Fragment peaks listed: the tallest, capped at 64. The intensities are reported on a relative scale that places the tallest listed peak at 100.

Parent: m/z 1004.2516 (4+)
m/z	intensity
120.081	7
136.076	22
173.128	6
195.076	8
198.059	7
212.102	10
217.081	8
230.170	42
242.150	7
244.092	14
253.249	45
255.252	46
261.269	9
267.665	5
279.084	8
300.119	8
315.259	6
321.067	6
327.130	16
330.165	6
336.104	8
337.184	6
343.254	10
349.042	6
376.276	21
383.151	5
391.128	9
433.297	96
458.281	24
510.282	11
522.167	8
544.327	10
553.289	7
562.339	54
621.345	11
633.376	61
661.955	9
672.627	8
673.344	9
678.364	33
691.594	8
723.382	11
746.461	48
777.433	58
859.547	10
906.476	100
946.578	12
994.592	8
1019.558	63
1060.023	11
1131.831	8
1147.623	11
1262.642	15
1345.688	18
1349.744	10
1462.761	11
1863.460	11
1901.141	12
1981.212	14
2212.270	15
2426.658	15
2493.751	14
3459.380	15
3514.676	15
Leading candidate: (tmt)-LDYGVELQDTVMM(ox)GADYYQTESEIASLLAEGK(tmt)
Confidence: tentative, 55%
Runners-up: (tmt)-LDYGVELQDTVM(ox)MGADYYQTESEIASLLAEGK(tmt) (tentative, 45%)
Positional isomers that this scan does not fully resolve.
What each peak is for the leading candidate:
- immonium Y, 136.076
- int(DT), 217.081
- tag ion, 230.170
- int(LQ), 242.150
- int(QD), 244.092
- int(MM(ox)), 279.084
- a1, 315.259
- int(SEI), 330.165
- int(MM(ox)G), 336.104
- b1, 343.254
- y1, 376.276
- int(M(ox)GAD), 391.128
- y2, 433.297
- b2, 458.281
- y3-H2O, 544.327
- y3, 562.339
- b3, 621.345
- y4, 633.376
- b4, 678.364
- y5, 746.461
- b5, 777.433
- y6, 859.547
- b6, 906.476
- y7, 946.578
- b7, 1019.558
- b8, 1147.623
- b9, 1262.642
- b10-H2O, 1345.688
- b11, 1462.761

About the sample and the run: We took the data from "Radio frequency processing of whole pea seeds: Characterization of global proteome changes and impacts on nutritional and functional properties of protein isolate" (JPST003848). The sample was taken from Lathyrus oleraceus subsp. oleraceus. Experimental condition: material: seed protein isolate. Proteolysis was carried out with trypsin. Recorded on Q Exactive.